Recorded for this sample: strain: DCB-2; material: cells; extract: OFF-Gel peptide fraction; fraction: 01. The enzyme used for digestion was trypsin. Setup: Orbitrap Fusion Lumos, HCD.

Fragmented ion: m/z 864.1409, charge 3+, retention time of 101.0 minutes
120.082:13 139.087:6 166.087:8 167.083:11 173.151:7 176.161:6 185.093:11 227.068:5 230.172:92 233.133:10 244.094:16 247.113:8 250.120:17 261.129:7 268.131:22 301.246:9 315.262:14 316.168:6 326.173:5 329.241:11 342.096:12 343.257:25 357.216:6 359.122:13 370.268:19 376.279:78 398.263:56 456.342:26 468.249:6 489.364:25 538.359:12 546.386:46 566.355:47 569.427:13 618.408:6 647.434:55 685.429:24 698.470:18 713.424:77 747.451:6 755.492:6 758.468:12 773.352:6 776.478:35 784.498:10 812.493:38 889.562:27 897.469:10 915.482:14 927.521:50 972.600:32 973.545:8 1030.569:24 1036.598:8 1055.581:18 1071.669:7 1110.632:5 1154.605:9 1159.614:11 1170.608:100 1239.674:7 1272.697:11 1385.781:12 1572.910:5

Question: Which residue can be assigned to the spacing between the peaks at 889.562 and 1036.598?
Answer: The difference is 147.036, which corresponds to methionine (M) with oxidation, residue mass 147.035.

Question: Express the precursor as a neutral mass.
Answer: The value is 2589.401 Da, the product of (m/z − 1.00728) and 3.

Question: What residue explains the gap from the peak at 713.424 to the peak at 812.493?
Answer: gap=99.069; residue=valine (V); residue mass=99.068

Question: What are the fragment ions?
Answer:
y1 +K[+229.1629] 376.279
y2 +I 489.364
y3 +G 546.386
y4 +T 647.434
y5 +E 776.478
y6 +L 889.562
y7 +M[+15.9949] 1036.598
b2 +[+229.1629]-PA 398.263
b4 +PA 566.355
b5 +F 713.424
b6 +V 812.493
b7 +D 927.521
b8 +Q 1055.581
b9 +D 1170.608
y5-H2O 758.468
y7-CH4SO 972.600
y8-CH4SO 1071.669
a2 370.268
a4 538.359
a5 685.429
a6 784.498
internal PS-H2O 167.083
internal PS 185.093
internal M[+15.9949]L-CO 233.133
internal DQ 244.094
internal VM[+15.9949] 247.113
internal M[+15.9949]L 261.129
internal PAF 316.168
internal DQD 359.122
imm(F) 120.082
tag ion 230.172

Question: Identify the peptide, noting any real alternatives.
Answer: [+229.1629]-PAPAFVDQDPSTVM[+15.9949]LETGIK[+229.1629]
Chance of being right: 0.98

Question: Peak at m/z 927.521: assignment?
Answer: That peak, m/z 927.521, is b7: the first 7 residues (PAPAFVD), charge 1+.